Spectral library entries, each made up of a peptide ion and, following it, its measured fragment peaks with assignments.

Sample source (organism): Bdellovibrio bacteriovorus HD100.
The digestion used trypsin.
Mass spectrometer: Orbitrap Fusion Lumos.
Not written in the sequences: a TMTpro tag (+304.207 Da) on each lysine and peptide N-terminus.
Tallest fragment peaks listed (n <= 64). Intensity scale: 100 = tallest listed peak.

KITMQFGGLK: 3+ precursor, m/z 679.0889
BEGIN PEAKS
mz=226.815 int=20
mz=226.832 int=9
mz=230.170 int=28
mz=232.177 int=8
mz=233.179 int=16
mz=291.182 int=5
mz=305.214 int=28 intact tag
mz=323.224 int=10
mz=355.261 int=7
mz=369.261 int=21 b1^2
mz=388.288 int=12
mz=390.303 int=15
mz=411.805 int=10
mz=418.298 int=31
mz=425.804 int=18 b2^2
mz=451.319 int=63 y1
mz=476.327 int=34 b3^2
mz=527.849 int=10
mz=531.382 int=37
mz=532.385 int=71
mz=541.847 int=29 b4^2
mz=550.360 int=10
mz=564.403 int=14 y2
mz=577.381 int=11
mz=591.878 int=19
mz=605.876 int=45 b5^2
mz=621.425 int=23 y3
mz=647.386 int=9
mz=651.459 int=33
mz=707.922 int=11 b7^2
mz=736.433 int=12 b8^2
mz=736.933 int=18 b8^2+i
mz=737.510 int=13 b1
mz=791.503 int=5
mz=792.973 int=7 b9^2
mz=793.463 int=7
mz=825.514 int=37 y5
mz=850.593 int=5 b2
mz=866.025 int=11
mz=866.528 int=13
mz=937.563 int=40
mz=938.063 int=100
mz=940.068 int=63
mz=941.072 int=73
mz=953.571 int=15 y6
mz=1049.596 int=5
mz=1050.613 int=9
mz=1051.601 int=5
mz=1053.614 int=7
mz=1055.617 int=6
mz=1082.681 int=5 b4
mz=1084.604 int=12 y7
mz=1185.660 int=15 y8
mz=1210.751 int=8 b5
mz=1211.738 int=5
mz=1298.747 int=10 y9
mz=1642.930 int=6
mz=1696.948 int=6
mz=1697.968 int=8
mz=1712.986 int=16
mz=1713.982 int=28
mz=1714.984 int=34
mz=1721.001 int=25
mz=1725.014 int=21
END PEAKS
Est. probability: 99%